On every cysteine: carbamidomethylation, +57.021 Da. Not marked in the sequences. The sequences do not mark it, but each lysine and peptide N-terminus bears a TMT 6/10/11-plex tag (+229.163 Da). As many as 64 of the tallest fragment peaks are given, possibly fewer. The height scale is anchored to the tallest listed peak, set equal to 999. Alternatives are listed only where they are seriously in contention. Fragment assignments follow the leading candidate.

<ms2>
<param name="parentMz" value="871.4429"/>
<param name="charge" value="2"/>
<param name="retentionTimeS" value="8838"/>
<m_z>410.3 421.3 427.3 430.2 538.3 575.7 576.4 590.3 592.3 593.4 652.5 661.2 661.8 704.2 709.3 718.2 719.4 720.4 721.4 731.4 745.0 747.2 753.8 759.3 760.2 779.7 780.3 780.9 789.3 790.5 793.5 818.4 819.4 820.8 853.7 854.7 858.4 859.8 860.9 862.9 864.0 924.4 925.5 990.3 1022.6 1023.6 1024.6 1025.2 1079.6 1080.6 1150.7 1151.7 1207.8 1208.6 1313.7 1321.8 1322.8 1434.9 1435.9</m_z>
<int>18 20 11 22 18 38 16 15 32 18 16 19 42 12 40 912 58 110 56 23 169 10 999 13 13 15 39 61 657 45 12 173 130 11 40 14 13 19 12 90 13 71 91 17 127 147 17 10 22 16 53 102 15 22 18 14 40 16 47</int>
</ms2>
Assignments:
ion	m/z
b5	818.4
y11	1023.6
b7	1022.6
y8	720.4
y10	924.4
b4	719.4
y8 13C	721.4
b9	1150.7
y6	592.3
b8	1079.6
b2	430.2
y4	421.3
y11 13C	1024.6
b8 13C	1080.6
Peptide matches: {"TVCEVGFGAGNLAAF": "99%"}
PTMs: only the fixed ones | Chemical formula: C75[13C]4H121N18[15N]O23S | Calculated monoisotopic mass: 1740.8708 Da | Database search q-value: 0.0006 | Observed mass: 1740.871 Da | Specificity: one end was not made by the enzyme | Residues the ladder does not order: T1-V2, C3-E4, G6-F7, G10-N11, L12-F15

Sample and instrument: This sample is of Paratrimastix pyriformis origin. Sample details: material: cells; tmt channels: differential centrifugation subcellular fractions (LOPIT). Enzyme used for proteolysis: trypsin. Tandem mass spectra were obtained on Orbitrap Fusion by means of CID fragmentation. The fragment scans are low resolution (about ±0.5 m/z).